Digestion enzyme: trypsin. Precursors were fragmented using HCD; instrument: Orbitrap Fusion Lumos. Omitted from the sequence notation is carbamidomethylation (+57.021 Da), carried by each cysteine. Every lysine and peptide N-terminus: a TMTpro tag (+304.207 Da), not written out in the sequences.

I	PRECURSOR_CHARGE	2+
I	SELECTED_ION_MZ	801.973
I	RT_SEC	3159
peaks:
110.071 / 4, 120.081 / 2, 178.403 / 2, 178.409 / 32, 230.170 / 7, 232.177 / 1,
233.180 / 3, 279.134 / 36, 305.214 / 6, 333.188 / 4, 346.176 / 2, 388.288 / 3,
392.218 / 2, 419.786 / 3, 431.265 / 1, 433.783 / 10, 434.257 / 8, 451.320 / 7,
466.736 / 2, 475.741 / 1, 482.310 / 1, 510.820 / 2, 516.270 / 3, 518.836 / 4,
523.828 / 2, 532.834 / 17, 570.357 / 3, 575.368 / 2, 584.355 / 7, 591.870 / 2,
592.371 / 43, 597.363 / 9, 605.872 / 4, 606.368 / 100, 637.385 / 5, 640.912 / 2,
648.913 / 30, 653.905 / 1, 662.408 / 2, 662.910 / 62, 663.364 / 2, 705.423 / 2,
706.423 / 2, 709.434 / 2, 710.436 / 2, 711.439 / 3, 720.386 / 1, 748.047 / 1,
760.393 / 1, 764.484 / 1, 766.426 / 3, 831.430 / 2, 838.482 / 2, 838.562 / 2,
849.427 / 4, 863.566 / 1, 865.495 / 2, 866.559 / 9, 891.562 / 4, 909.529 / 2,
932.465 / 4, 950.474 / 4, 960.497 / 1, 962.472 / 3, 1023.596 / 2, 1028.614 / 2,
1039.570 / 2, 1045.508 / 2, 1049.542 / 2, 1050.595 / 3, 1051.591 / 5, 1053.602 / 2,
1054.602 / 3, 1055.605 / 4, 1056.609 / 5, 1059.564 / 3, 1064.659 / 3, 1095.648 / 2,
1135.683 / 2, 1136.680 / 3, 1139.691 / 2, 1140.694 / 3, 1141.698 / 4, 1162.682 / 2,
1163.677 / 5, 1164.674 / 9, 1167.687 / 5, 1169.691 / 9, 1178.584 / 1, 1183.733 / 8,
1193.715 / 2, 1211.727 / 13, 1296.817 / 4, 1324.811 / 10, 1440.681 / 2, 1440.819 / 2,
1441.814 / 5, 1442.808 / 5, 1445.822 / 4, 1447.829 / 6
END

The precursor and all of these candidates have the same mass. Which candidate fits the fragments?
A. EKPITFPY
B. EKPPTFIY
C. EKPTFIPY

EKPTFIPY, choice C. Matched b and y ion counts: 7 for A, 4 for B and 12 for C.

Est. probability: 0.95
Marked peaks: 120.081 -> imm F, 279.134 -> y2, 305.214 -> cleaved tag, 346.176 -> internal PTF, 392.218 -> y3, 434.257 -> b1, 523.828 -> b4-H2O++, 532.834 -> b4++, 597.363 -> b5-H2O++, 606.368 -> b5++, 653.905 -> b6-H2O++, 662.910 -> b6++, 711.439 -> b7++, 838.562 -> a2, 866.559 -> b2, 1064.659 -> b4, 1169.691 -> y7, 1183.733 -> a5, 1193.715 -> b5-H2O, 1211.727 -> b5, 1296.817 -> a6, 1324.811 -> b6